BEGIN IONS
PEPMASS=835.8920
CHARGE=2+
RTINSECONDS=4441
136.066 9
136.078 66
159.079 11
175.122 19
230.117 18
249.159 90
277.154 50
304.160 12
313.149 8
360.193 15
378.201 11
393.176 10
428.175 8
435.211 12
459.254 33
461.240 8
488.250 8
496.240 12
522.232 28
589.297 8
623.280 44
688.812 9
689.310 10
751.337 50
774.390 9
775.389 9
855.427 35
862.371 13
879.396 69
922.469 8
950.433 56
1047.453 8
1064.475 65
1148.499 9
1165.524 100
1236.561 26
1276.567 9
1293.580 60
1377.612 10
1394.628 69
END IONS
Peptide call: YLTGATNAQQTSMER
Confidence in the match: 0.99
Precursor error: -2.1 ppm | Intensity explained: 72% | Cleavages seen: 10 of 14 | Protein match: Flagellin D (flaD, P0C6C6) | Location: 17-31 | Species: Vibrio cholerae | Stretches of unproven order: Y1-L2, G4-A5, S12-M13, E14-R15
Assignments: a2 249.159, b2 277.154, y2 304.160, b3-H2O 360.193, b3 378.201, b5-H2O 488.250, y4 522.232, b6-H2O 589.297, y5 623.280, y13-H2O^2 688.812, y13-NH3^2 689.310, y6 751.337, y7-NH3 862.371, y7 879.396, y8 950.433, y9-NH3 1047.453, y9 1064.475, y10-NH3 1148.499, y10 1165.524, y12 1293.580, y13-NH3 1377.612, y13 1394.628

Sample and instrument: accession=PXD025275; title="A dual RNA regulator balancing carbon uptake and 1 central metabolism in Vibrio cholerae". Biological source: Vibrio cholerae O1 biovar El Tor str. N16961. The proteins had been digested by trypsin. Instrument and fragmentation method: Q Exactive Plus, HCD.